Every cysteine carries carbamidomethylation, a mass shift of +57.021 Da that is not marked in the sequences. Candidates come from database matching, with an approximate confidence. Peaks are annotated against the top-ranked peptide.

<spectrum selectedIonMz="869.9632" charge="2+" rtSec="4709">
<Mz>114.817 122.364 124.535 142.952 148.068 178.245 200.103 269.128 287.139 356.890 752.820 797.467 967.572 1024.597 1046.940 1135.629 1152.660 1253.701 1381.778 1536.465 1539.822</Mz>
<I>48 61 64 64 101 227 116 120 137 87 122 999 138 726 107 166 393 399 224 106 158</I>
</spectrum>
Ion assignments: [(797.467, "y8"), (967.572, "y10 +VA"), (1024.597, "y11 +G"), (1152.660, "y12 +Q"), (1253.701, "y13 +T"), (1381.778, "y14 +Q"), (1539.822, "y16 +SA"), (200.103, "b2 +AQ"), (287.139, "b3 +S"), (1135.629, "y12-17"), (269.128, "b3-18")]
Possible identities:
#1 AQSAQTQGVAPGAVANLR | probable, 90%
Mods: none
Formula: C72H123N25O25
Calculated mass: 1737.9122 Da
Matched intensity: 78%
Protein match: Fibronectin type-III domain-containing protein (let-805, Q9UB28)
Organism: Caenorhabditis elegans

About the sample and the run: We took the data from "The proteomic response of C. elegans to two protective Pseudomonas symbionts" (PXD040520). Sampled organism(s): Caenorhabditis elegans. Sample conditions: material: whole body; genotype: wild type; treatment: Pseudomonas lurida MYb11; time: 12 h post L4 (young adult); medium: peptone-free medium plates. The enzyme used for digestion was trypsin. Acquired on Orbitrap Fusion Lumos with HCD.